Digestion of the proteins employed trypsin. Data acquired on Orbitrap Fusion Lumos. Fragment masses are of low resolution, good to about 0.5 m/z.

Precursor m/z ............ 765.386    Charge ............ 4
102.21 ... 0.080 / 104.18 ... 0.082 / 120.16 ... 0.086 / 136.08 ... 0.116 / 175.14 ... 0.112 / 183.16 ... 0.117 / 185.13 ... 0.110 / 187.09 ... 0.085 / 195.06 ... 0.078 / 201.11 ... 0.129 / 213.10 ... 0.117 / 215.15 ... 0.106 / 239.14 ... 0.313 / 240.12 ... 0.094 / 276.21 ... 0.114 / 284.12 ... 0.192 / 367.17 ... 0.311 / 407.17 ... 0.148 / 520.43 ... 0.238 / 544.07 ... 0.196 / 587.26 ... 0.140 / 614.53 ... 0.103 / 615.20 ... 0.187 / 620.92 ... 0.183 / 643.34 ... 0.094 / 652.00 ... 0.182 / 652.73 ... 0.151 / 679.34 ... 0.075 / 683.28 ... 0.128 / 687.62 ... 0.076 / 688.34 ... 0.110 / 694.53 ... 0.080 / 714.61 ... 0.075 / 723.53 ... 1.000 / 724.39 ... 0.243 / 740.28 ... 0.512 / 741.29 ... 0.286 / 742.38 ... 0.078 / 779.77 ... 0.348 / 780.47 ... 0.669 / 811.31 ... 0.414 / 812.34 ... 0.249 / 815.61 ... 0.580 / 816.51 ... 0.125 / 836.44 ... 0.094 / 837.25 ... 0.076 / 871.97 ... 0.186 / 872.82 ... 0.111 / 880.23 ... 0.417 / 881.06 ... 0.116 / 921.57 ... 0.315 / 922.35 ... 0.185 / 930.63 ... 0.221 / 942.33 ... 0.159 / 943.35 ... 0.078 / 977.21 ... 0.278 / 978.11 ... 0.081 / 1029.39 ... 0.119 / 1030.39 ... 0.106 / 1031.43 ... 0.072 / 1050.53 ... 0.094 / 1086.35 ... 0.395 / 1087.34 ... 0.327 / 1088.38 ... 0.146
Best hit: THQPFGLLHGGASAALAETLGSMAGYLMTR
Probability: 99%
PTMs: none
Chemical formula: C134H212N38O40S2
Cleavages seen: 17 of 29
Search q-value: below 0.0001
Precursor neutral mass: 3057.515 Da
Peaks accounted for:
102.21 ... 0.080 = ? / 104.18 ... 0.082 = Imm-M / 120.16 ... 0.086 = ? / 136.08 ... 0.116 = Imm-Y / 175.14 ... 0.112 = y1 / 183.16 ... 0.117 = ? / 185.13 ... 0.110 = ? / 187.09 ... 0.085 = ? / 195.06 ... 0.078 = y3-H2O^2 / 201.11 ... 0.129 = ? / 213.10 ... 0.117 = ? / 215.15 ... 0.106 = ? / 239.14 ... 0.313 = b2 / 240.12 ... 0.094 = ? / 276.21 ... 0.114 = y2 / 284.12 ... 0.192 = ? / 367.17 ... 0.311 = b3 / 407.17 ... 0.148 = y3 / 520.43 ... 0.238 = y4 or b16^3 / 544.07 ... 0.196 = b17^3 or y10^2 / 587.26 ... 0.140 = b18^3 / 614.53 ... 0.103 = ? / 615.20 ... 0.187 = ? / 620.92 ... 0.183 = b19^3 / 643.34 ... 0.094 = ? / 652.00 ... 0.182 = ? / 652.73 ... 0.151 = ? / 679.34 ... 0.075 = ? / 683.28 ... 0.128 = y5 / 687.62 ... 0.076 = b14^2 / 688.34 ... 0.110 = ? / 694.53 ... 0.080 = ? / 714.61 ... 0.075 = b15-H2O^2 / 723.53 ... 1.000 = b15^2 / 724.39 ... 0.243 = ? / 740.28 ... 0.512 = y6 / 741.29 ... 0.286 = y6 13C / 742.38 ... 0.078 = ? / 779.77 ... 0.348 = b16^2 / 780.47 ... 0.669 = ? / 811.31 ... 0.414 = y7 / 812.34 ... 0.249 = y7 13C / 815.61 ... 0.580 = b17^2 / 816.51 ... 0.125 = ? / 836.44 ... 0.094 = ? / 837.25 ... 0.076 = ? / 871.97 ... 0.186 = ? / 872.82 ... 0.111 = ? / 880.23 ... 0.417 = b18^2 / 881.06 ... 0.116 = ? / 921.57 ... 0.315 = b19-H2O^2 or y18^2 / 922.35 ... 0.185 = ? / 930.63 ... 0.221 = b19^2 / 942.33 ... 0.159 = y8 / 943.35 ... 0.078 = y8 13C / 977.21 ... 0.278 = ? / 978.11 ... 0.081 = ? / 1029.39 ... 0.119 = y9 / 1030.39 ... 0.106 = ? / 1031.43 ... 0.072 = ? / 1050.53 ... 0.094 = ? / 1086.35 ... 0.395 = y10 / 1087.34 ... 0.327 = y10 13C / 1088.38 ... 0.146 = ?